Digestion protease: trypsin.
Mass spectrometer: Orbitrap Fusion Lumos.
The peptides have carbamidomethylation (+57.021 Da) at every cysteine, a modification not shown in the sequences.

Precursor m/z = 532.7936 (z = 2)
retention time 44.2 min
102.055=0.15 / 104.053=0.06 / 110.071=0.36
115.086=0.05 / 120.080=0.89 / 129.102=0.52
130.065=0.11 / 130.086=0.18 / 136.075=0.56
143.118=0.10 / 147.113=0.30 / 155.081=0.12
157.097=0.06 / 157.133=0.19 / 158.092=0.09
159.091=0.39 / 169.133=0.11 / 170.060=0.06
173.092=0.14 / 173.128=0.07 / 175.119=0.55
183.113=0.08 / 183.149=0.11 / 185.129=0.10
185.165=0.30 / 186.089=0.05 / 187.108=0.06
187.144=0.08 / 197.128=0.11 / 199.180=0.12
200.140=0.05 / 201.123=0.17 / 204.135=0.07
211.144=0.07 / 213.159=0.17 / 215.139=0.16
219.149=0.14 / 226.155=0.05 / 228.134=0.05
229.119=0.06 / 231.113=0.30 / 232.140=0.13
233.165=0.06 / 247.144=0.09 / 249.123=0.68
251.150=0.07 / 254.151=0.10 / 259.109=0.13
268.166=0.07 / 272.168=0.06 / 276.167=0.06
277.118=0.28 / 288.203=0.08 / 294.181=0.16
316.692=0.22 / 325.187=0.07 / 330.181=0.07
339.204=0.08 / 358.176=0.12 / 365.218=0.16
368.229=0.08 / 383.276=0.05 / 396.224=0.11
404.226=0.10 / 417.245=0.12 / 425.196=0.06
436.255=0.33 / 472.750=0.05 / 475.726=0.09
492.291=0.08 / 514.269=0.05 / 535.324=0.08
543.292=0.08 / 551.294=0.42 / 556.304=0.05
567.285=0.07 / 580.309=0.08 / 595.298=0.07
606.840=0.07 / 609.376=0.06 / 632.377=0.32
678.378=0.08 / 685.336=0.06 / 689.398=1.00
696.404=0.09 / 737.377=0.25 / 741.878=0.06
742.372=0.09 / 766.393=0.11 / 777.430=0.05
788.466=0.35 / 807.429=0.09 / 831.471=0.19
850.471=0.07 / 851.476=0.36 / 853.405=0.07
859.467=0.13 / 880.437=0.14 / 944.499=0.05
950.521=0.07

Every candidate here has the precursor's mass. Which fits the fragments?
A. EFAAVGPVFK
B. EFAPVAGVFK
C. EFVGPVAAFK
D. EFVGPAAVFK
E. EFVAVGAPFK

Answer: C (EFVGPVAAFK). How many b and y ions match? 4 for A, 4 for B, 11 for C, 9 for D and 5 for E.

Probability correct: 99%
Interpreted peaks: 147.113 -> y1, 294.181 -> y2, 365.218 -> y3, 436.255 -> y4, 535.324 -> y5, 268.166 -> y5 2+, 632.377 -> y6, 316.692 -> y6 2+, 689.398 -> y7, 788.466 -> y8, 277.118 -> b2, 129.102 -> y1-H2O, 130.086 -> y1-NH3, 259.109 -> b2-H2O, 358.176 -> b3-H2O, 102.055 -> a1, 249.123 -> a2, 254.151 -> VGP internal, 325.187 -> GPVA internal, 339.204 -> PVAA internal, 120.080 -> immonium F